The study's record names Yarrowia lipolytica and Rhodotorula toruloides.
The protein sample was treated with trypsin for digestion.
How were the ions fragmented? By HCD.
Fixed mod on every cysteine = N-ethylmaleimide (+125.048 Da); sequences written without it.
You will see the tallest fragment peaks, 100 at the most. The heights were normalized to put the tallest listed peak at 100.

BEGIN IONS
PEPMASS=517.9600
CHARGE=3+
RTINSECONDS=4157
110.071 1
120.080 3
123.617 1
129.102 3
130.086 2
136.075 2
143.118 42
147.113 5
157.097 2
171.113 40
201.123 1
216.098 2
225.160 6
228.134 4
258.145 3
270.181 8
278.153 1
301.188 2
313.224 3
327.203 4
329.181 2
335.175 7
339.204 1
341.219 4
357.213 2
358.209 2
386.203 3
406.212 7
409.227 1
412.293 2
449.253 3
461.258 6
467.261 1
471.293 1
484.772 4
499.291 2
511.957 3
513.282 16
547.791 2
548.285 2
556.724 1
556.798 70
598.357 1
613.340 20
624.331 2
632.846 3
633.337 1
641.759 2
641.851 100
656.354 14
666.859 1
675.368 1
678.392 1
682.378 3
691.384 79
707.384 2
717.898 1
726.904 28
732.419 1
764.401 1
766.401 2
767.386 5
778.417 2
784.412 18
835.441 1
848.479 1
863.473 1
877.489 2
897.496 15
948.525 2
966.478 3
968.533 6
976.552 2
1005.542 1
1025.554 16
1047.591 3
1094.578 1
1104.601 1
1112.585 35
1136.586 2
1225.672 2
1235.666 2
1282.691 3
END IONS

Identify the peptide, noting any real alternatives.
VAVGISGAIQHLAGMK (99%)

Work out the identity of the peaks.
110.071 is H immonium; 129.102 is y1-H2O; 130.086 is y1-NH3; 143.118 is a2; 147.113 is y1; 157.097 is int(VG); 171.113 is b2; 201.123 is int(IS); 216.098 is int(SGA); 228.134 is int(AVG); 258.145 is int(GIS); 270.181 is b3; 278.153 is y2; 327.203 is b4; 329.181 is int(ISGA); 335.175 is y3; 341.219 is int(AVGI); 357.213 is int(VGIS); 406.212 is y4; 449.253 is y8²⁺; 461.258 is y14³⁺; 484.772 is y9²⁺; 511.957 is precursor-H2O³⁺; 513.282 is y10²⁺; 547.791 is y11-H2O²⁺; 548.285 is y11-NH3²⁺; 556.798 is y11²⁺; 613.340 is y12²⁺; 632.846 is y13-H2O²⁺; 633.337 is y13-NH3²⁺; 641.851 is y13²⁺; 656.354 is y6; 682.378 is y14-H2O²⁺; 691.384 is y14²⁺; 717.898 is y15-H2O²⁺; 726.904 is y15²⁺; 767.386 is y7-NH3; 784.412 is y7; 897.496 is y8; 968.533 is y9; 1025.554 is y10; 1094.578 is y11-H2O; 1112.585 is y11; 1225.672 is y12; 1282.691 is y13